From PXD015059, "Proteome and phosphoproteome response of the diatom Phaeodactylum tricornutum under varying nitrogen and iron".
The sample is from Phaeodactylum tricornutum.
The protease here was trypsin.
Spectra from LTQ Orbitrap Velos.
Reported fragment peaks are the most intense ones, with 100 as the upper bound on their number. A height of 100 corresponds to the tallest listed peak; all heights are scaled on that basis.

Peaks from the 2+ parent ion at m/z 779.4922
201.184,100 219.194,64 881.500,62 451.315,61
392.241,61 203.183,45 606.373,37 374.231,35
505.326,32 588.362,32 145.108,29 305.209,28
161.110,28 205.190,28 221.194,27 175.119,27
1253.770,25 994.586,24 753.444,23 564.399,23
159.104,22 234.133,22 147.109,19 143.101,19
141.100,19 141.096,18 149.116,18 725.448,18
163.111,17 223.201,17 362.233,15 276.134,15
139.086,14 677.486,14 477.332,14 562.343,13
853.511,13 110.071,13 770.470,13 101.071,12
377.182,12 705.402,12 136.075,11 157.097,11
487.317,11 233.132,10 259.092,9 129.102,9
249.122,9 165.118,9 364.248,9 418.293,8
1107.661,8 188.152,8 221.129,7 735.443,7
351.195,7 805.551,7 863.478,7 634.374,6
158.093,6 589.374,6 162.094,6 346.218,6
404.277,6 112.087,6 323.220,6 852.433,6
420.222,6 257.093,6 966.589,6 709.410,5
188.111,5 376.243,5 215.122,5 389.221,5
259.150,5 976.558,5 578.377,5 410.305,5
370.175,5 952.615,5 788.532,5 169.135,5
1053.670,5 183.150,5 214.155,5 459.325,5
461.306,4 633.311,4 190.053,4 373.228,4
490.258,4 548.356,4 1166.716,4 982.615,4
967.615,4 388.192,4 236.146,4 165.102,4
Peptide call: (itraq8)-SLTFQLLK(itraq8) (very high)
PTMs: an iTRAQ 8-plex tag on the N-terminus and an iTRAQ 8-plex tag on K8 | Theoretical neutral mass: 1556.9751 Da | Mass error: -3.4 ppm | Explained intensity: 36% | Backbone bonds with an ion: 7 of 7 | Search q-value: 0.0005 | Protein: Peptidase S59 domain-containing protein (PTTT1_LOCUS11406, A0A8J9T8E7) | Taxon: Phaeodactylum tricornutum | Measured neutral mass: 1556.970 Da
Ion assignments: 101.071 [imm. Q]; 305.209 [intact tag]; 364.248 [a1]; 377.182 [int TFQ]; 392.241 [b1]; 451.315 [y1]; 477.332 [a2]; 487.317 [b2-H2O]; 505.326 [b2]; 564.399 [y2]; 578.377 [a3]; 588.362 [b3-H2O]; 606.373 [b3]; 677.486 [y3]; 725.448 [a4]; 735.443 [b4-H2O]; 753.444 [b4]; 805.551 [y4]; 853.511 [a5]; 863.478 [b5-H2O]; 881.500 [b5]; 952.615 [y5]; 966.589 [a6]; 976.558 [b6-H2O]; 994.586 [b6]; 1053.670 [y6]; 1107.661 [b7]